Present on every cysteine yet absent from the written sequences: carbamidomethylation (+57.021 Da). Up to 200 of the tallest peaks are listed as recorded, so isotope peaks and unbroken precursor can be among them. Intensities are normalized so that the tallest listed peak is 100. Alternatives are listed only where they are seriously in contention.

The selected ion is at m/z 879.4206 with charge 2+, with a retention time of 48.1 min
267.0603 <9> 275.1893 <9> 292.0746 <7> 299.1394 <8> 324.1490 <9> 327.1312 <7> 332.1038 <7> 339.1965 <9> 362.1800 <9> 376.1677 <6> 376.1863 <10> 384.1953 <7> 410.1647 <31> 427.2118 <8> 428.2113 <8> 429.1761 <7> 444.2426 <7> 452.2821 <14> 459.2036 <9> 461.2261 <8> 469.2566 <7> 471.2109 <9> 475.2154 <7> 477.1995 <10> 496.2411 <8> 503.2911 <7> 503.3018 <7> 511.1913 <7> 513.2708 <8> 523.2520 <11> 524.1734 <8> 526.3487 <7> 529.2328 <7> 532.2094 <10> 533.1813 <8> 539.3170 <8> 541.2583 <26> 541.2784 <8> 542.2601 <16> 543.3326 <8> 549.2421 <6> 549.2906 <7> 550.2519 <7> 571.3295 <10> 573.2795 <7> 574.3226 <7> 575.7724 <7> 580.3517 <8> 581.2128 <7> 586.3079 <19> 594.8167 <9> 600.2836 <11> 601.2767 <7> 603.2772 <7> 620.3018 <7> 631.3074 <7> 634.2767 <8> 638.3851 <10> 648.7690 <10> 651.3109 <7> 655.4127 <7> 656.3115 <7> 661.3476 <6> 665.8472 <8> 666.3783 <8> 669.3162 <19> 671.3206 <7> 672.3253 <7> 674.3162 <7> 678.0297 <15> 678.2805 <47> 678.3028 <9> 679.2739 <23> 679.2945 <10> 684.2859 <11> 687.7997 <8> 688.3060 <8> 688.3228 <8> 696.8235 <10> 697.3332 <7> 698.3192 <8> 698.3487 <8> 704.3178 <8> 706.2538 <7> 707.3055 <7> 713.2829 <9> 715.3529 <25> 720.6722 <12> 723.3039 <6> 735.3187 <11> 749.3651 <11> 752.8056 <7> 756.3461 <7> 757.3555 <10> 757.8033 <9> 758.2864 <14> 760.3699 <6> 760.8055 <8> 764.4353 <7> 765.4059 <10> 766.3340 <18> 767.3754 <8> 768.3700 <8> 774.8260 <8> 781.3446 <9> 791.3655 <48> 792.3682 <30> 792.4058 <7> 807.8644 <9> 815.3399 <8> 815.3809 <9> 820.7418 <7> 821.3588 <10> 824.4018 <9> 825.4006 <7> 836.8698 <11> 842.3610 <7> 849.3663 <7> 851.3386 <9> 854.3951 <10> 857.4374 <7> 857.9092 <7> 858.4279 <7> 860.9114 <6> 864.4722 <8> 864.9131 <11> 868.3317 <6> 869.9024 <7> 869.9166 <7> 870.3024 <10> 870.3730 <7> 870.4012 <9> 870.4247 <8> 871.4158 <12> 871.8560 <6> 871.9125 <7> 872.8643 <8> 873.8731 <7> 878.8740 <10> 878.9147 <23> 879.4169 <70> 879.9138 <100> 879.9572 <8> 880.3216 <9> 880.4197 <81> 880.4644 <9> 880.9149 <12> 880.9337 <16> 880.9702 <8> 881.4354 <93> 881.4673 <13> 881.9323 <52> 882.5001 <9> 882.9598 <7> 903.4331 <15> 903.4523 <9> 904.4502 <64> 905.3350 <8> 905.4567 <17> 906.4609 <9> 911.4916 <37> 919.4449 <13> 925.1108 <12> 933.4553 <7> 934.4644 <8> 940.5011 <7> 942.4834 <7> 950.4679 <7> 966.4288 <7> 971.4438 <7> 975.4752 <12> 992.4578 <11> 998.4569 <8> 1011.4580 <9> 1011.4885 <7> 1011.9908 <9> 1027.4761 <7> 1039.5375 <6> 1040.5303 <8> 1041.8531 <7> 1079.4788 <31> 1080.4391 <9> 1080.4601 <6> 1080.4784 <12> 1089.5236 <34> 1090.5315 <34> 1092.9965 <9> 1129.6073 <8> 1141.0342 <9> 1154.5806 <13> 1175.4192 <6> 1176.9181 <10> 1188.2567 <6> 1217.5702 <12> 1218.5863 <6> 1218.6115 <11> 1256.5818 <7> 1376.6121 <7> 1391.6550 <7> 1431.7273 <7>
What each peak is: precursor(2+) iso1 (879.91), precursor(2+) iso2 (880.42), precursor(2+) (879.42), y7 (904.45), y6 (791.37), y5 (678.28), y9 (1089.52), y9 iso1 (1090.53), b3-H2O (410.16), y6 iso1 (792.37), b4 (541.26), b5 (669.32), b6-NH3 (766.33), y7 iso1 (905.46), b4 iso1 (542.26), precursor(2+) iso3 (880.91), y10 (1217.57), y8 (975.48), y10-H2O(2+) (600.28), b4-H2O (523.25), y4-NH3 (532.21), b7 (854.40), y7 iso2 (906.46), precursor-H2O(2+) (870.40), a2 (299.14), y11(2+) (665.85), b2 (327.13), b5-H2O (651.31), b8-NH3 (950.47), y12 (1431.73), y4 (549.24)
Matches: {"YYTLQNAIIEDCVR": "99%"}
Elemental formula: C77H120N20O25S; Explained intensity: 32%; Cleavages seen: 9 of 13

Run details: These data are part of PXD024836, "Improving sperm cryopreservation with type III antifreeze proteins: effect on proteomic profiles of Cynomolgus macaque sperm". Recorded for this sample: organism: Macaca fascicularis; material: sperm. Protein digestion was performed with trypsin. Run on timsTOF Pro.